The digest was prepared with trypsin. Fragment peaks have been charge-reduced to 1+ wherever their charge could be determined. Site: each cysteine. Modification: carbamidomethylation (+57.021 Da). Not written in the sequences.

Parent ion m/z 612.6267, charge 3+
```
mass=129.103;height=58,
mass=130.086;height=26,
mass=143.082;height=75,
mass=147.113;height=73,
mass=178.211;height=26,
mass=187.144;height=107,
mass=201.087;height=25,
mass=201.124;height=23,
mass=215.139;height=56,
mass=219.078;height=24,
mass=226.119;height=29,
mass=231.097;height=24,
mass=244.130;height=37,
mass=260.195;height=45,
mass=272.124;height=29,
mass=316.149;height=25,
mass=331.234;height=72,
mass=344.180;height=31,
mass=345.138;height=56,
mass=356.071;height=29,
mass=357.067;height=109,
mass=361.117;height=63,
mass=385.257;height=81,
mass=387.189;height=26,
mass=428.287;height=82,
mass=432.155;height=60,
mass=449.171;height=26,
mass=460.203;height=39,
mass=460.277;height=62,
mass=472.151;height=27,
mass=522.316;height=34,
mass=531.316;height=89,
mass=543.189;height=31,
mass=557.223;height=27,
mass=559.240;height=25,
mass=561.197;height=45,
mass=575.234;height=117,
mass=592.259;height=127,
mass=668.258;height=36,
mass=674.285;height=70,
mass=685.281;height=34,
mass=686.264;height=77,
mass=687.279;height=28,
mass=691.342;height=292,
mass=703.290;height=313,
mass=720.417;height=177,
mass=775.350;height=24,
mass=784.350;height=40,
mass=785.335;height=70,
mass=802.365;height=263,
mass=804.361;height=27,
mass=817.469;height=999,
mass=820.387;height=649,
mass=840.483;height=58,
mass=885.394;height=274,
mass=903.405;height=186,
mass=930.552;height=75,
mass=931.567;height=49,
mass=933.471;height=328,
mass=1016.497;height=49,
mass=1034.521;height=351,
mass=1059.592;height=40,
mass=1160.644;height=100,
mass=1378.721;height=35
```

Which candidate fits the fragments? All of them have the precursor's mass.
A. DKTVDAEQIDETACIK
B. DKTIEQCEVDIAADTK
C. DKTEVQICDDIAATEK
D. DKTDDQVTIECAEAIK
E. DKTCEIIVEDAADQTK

Answer: D
The b and y ions that match come to 3 for A, 2 for B, 2 for C, 16 for D and 2 for E.

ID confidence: confident
Peak assignments: 147.113 -> y1+; 260.195 -> y2+; 331.234 -> y3+; 460.277 -> y4+; 531.316 -> y5+; 691.342 -> y6+; 820.387 -> y7+; 933.471 -> y8+; 1034.521 -> y9+; 244.130 -> b2+; 460.203 -> b4+; 575.234 -> b5+; 703.290 -> b6+; 802.365 -> b7+; 903.405 -> b8+; 1016.497 -> b9+; 129.103 -> y1-H2O+; 130.086 -> y1-NH3+; 226.119 -> b2-H2O+; 557.223 -> b5-H2O+; 685.281 -> b6-H2O+; 686.264 -> b6-NH3+; 784.350 -> b7-H2O+; 785.335 -> b7-NH3+; 885.394 -> b8-H2O+; 187.144 -> internal TI-CO; 201.087 -> internal AE; 201.124 -> internal VT; 215.139 -> internal TI; 272.124 -> internal AEA; 344.180 -> internal TIE; 361.117 -> internal ECA; 432.155 -> internal CAEA